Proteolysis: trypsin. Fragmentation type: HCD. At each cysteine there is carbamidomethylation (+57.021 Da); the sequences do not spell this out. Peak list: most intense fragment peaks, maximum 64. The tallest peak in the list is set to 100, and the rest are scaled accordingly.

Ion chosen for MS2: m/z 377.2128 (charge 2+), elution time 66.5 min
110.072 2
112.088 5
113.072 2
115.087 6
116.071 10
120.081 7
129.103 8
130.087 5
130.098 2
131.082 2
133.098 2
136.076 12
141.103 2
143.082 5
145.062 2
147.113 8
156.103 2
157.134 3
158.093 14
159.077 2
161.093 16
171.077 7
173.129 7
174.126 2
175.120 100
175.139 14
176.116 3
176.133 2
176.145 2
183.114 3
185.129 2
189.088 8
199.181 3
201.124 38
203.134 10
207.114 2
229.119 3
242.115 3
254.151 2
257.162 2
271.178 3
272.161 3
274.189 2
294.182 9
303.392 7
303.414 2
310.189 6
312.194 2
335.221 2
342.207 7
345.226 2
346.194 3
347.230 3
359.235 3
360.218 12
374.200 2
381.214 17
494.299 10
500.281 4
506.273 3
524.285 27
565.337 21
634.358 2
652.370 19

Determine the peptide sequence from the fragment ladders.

Precursor (2+) at m/z 377.2128: neutral mass 752.411 Da.

Reading the y ions from the C-terminus, with water plus a proton (19.018) as the start:
y1 147.113: +128.095 = K
y2 294.182: +147.069 = F
y3 381.214: +87.032 = S
y4 494.299: +113.085 = L/I
y5 565.337: +71.038 = A
y6 652.370: +87.033 = S
Delta (MH+ - last y): 101.05 = T

TSAISFK matches; calculated mass 752.407 Da. The ladders do not distinguish L from I.

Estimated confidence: 99%
Assignments: [(565.337, "y5"), (652.370, "y6"), (381.214, "y3"), (161.093, "a2"), (494.299, "y4"), (294.182, "y2"), (189.088, "b2"), (147.113, "y1"), (129.103, "y1-H2O"), (120.081, "immonium F"), (171.077, "b2-H2O"), (130.087, "y1-NH3"), (272.161, "int SAI"), (242.115, "b3-H2O"), (634.358, "y6-H2O"), (254.151, "int SAI-H2O")]